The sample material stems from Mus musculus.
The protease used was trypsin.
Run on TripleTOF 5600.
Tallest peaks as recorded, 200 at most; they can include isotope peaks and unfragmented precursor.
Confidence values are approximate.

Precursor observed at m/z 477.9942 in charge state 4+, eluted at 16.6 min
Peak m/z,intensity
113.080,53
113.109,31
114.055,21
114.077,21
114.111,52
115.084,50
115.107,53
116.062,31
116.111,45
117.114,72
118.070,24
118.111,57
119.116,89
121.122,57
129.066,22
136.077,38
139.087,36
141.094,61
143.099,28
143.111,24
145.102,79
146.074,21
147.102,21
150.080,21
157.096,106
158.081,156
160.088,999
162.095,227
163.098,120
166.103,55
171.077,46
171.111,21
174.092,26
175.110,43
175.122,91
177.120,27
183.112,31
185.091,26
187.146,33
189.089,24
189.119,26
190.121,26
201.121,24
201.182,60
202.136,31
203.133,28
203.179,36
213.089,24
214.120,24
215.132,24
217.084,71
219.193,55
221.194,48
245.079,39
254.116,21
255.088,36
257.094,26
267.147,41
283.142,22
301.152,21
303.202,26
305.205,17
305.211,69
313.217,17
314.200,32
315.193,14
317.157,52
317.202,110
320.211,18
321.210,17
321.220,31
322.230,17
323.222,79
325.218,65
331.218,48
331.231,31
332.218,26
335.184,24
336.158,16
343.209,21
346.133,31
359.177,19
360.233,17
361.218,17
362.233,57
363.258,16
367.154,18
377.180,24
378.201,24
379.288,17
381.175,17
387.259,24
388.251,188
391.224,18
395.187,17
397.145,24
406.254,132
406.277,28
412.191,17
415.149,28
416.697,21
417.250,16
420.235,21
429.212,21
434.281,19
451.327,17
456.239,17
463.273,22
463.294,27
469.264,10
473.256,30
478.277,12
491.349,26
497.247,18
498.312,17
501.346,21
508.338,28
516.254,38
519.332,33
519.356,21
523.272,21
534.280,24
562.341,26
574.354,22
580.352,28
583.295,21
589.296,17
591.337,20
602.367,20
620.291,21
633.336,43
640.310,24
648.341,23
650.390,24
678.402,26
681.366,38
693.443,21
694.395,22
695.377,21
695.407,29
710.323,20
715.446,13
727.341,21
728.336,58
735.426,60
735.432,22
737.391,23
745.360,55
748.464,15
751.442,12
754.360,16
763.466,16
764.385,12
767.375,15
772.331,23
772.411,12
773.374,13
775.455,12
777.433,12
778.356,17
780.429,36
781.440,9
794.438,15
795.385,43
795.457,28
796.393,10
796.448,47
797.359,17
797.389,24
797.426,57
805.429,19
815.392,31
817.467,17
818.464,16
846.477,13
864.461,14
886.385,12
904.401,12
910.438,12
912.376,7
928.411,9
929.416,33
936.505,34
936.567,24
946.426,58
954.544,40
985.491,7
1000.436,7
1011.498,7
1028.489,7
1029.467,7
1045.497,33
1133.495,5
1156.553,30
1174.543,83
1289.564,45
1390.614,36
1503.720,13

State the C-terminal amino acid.
R, that is, arginine.

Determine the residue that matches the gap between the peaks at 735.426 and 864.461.
The residue matching the gap of 129.035 is glutamate (E), residue mass 129.043.

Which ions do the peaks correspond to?
175.122 -> y1+ +R, 331.218 -> y2+ +R, 267.147 -> y4++ +SD, 745.360 -> y6+ +PD, 416.697 -> y7++ +S, 946.426 -> y8+ +N, 1045.497 -> y9+ +V, 1174.543 -> y10+ +E, 1289.564 -> y11+ +D, 1390.614 -> y12+ +T, 1503.720 -> y13+ +L, 406.254 -> b1+ +[+304.2054]-T, 735.426 -> b4+ +LTD, 864.461 -> b5+ +E, 314.200 -> y2-NH3+, 429.212 -> y3-NH3+, 516.254 -> y4-NH3+, 727.341 -> y6-H2O+, 728.336 -> y6-NH3+, 928.411 -> y8-H2O+, 929.416 -> y8-NH3+, 1028.489 -> y9-NH3+, 1156.553 -> y10-H2O+, 491.349 -> a2+, 305.211 -> whole tag, 113.109 -> reporter, 114.111 -> reporter, 115.107 -> reporter, 116.111 -> reporter, 117.114 -> reporter, 118.111 -> reporter, 119.116 -> reporter, 121.122 -> reporter

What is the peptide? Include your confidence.
[+304.2054]-TLTDEVNSPDSDRR
Confidence in the match: very strong, 99%
Lower-ranked matches: none found